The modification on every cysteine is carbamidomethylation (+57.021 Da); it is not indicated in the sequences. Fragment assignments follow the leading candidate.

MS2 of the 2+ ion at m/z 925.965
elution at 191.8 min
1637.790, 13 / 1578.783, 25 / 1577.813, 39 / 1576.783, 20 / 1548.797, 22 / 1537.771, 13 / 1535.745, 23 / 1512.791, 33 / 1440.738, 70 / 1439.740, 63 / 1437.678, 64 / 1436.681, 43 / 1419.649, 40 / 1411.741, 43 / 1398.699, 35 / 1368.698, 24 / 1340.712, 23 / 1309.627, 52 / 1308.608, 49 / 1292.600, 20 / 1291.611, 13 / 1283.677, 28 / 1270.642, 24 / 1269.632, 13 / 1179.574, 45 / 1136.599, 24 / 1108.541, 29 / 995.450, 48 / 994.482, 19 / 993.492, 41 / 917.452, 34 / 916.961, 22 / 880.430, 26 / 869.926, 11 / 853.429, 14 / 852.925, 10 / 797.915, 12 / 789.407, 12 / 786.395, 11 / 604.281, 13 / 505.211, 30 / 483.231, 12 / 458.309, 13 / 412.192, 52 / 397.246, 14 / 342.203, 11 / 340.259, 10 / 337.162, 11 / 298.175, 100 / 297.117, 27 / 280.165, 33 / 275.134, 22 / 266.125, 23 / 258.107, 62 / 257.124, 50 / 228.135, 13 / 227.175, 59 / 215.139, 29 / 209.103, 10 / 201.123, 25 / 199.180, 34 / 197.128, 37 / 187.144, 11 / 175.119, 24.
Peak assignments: 275.134 [y2 +QQ] | 412.192 [y3 +H] | 483.231 [y4 +A] | 995.450 [y8] | 1108.541 [y9 +I] | 1179.574 [y10 +A] | 1308.608 [y11 +E] | 1436.681 [y12 +Q] | 1535.745 [y13 +V] | 215.139 [b2 +IT] | 993.492 [b9] | 1269.632 [b11 +YI] | 1368.698 [b12 +V] | 1439.740 [b13 +A] | 1576.783 [b14 +H] | 852.925 [b15^2 +Q] | 257.124 [y2-H2O] | 258.107 [y2-NH3] | 1419.649 [y12-NH3] | 197.128 [b2-H2O] | 298.175 [b3-H2O] | 397.246 [b4-H2O] | 187.144 [a2] | 1340.712 [a12] | 1411.741 [a13] | 1548.797 [a14] | 916.961 [precursor-H2O^2] | 917.452 [precursor-NH3^2] | 201.123 [int(TV)] | 209.103 [int(AH)] | 228.135 [int(VQ)] | 266.125 [int(HQ)] | 337.162 [int(AHQ)] | 853.429 [b15^2 13C] | 1437.678 [y12 13C] | 1440.738 [b13 13C]
Plausible peptides: {"ITTVQEAIDYIVAHQQ + a sodium ion in place of a proton (+21.982 Da) (site open)": "90%"}
Protein match: Acyl carrier protein 1 (acpP1, O54439)
Residues: 63-78
Observed mass: 1849.915 Da

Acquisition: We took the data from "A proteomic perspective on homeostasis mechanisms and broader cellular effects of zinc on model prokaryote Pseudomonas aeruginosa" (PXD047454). This sample is of Pseudomonas aeruginosa PAO1 origin. Sample conditions: material: cells; medium: M9 minimal medium; time: 16 h (mid-log phase). Protease for the digest: trypsin. The instrument used was Q Exactive.